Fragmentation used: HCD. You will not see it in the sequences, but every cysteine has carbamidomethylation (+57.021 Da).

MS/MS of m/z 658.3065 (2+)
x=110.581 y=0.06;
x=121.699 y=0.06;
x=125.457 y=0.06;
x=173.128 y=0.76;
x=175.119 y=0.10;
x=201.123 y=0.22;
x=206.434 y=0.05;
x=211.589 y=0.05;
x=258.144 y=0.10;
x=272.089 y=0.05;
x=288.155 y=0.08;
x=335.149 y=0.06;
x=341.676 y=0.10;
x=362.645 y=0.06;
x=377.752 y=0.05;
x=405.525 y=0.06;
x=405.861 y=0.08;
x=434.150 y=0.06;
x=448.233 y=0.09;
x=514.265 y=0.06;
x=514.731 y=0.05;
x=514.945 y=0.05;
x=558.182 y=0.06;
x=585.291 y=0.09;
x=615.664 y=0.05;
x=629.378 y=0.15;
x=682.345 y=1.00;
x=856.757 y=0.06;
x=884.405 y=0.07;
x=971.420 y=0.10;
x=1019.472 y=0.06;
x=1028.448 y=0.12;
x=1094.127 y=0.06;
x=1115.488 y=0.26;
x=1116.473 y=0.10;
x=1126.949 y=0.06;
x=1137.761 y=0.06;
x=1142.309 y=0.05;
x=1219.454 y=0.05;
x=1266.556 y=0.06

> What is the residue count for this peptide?
Residue count: 12.

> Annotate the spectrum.
682.345,y5
173.128,a2
1115.488,y10
201.123,b2
1028.448,y9
175.119,y1
258.144,internal-LSG
448.233,y3
585.291,y4
288.155,b3
884.405,y7
335.149,y2
514.731,y9 2+

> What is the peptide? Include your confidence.
1. SLSGSSDPHLCR, 99%

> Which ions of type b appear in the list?
b2 and b3.

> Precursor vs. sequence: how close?
The deviation from the calculated m/z of 658.3066 is -0.2 ppm.